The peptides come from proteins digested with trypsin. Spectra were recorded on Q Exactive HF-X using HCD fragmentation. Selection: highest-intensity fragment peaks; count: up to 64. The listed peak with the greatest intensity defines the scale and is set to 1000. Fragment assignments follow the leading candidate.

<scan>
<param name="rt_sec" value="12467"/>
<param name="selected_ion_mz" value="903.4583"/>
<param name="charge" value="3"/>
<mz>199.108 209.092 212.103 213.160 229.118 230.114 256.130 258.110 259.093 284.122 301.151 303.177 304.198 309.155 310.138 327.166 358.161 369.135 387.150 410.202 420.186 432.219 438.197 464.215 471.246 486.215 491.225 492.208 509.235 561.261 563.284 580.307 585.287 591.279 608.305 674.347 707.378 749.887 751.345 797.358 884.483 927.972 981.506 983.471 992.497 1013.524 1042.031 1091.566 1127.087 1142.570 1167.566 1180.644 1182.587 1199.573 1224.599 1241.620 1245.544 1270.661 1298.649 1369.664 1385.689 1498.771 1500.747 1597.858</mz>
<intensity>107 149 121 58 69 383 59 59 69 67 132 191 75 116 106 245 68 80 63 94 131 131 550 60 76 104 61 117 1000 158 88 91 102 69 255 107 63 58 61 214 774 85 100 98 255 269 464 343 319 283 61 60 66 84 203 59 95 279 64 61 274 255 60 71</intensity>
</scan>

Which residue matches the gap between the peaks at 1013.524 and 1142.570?
A gap of 129.046 fits glutamate (E), residue mass 129.043.

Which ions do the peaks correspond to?
303.177 y2
432.219 y3
561.261 y4
674.347 y5
884.483 y7
1013.524 y8
1142.570 y9
1270.661 y10
1385.689 y11
1498.771 y12
749.887 y12(2+)
1597.858 y13
927.972 y15(2+)
992.497 y16(2+)
1042.031 y17(2+)
1091.566 y18(2+)
1127.087 y19(2+)
983.471 b9
1182.587 y20-17(2+)
209.092 b2-18
310.138 b3-18
438.197 b4-18
509.235 b5-18
608.305 b6-18
707.378 b7-18
199.108 a2
212.103 internal TQ-18
213.160 internal VL
229.118 internal VE
230.114 internal TQ
258.110 internal EQ
259.093 internal EE
301.151 internal TQA
309.155 internal PTQ-18
327.166 internal PTQ
358.161 internal VEE
387.150 internal EEQ

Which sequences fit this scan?
EPTQAVVEEQVLDKEEPLLEEQR
Est. probability: 99%

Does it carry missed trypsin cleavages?
missed=1; after K14.

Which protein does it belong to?
Erythrocyte membrane protein band 4.1 like 2 (EPB41L2, A0A2R8MX26, Callithrix jacchus), residues 101 to 123.

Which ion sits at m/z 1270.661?
That peak, m/z 1270.661, is y10: the last 10 residues (KEEPLLEEQR), charge 1+.